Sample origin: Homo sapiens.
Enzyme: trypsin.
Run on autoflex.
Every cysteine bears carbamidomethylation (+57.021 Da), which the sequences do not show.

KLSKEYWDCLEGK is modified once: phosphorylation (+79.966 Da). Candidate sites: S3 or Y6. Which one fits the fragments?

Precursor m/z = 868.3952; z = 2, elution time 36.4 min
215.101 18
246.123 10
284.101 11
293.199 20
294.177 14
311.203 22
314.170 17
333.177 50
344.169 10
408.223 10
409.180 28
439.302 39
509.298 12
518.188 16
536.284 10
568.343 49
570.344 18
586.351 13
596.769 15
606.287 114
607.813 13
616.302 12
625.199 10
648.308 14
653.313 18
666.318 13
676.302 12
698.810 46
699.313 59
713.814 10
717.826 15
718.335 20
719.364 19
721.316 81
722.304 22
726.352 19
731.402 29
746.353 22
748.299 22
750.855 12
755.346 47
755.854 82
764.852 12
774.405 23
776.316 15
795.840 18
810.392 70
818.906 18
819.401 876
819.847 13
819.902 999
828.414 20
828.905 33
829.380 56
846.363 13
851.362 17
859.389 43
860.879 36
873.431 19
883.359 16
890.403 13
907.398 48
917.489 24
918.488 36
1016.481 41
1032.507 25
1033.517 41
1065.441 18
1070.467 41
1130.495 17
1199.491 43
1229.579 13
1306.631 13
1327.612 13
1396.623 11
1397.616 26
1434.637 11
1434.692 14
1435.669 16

S3, not Y6, is consistent with b3 at 409.180, y8 at 1070.467 and y9 at 1199.491. The site of modification is S3; the peptide is KLS[Phospho]KEYWDCLEGK.

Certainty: 0.99
Fragment ions:
y3 333.18
y5 606.29
y6 721.32
y7 907.40
y8 1070.47
y9 1199.49
y10 1327.61
b3 409.18
b5 666.32
b6 829.38
b8 1130.50
y11-H3PO4 1396.62
y11-H3PO4(2+) 698.81
y12-H3PO4(2+) 755.35
y12-NH3(2+) 795.84
b3-H3PO4 311.20
b4-H3PO4 439.30
b5-H3PO4 568.34
b5-H2O 648.31
b6-H3PO4 731.40
b7-H3PO4 917.49
b8-H3PO4 1032.51
b9-H3PO4(2+) 596.77
b10-H3PO4(2+) 653.31
b11-H3PO4 1434.69
b11-H3PO4(2+) 717.83
b12-H3PO4(2+) 746.35
precursor-H3PO4(2+) 819.40
precursor-H2O(2+) 859.39
DCLE internal 518.19
y11-H3PO4(2+) M+1 699.31
b11-H3PO4(2+) M+1 718.34
y12-H3PO4(2+) M+1 755.85
precursor-H3PO4(2+) M+1 819.90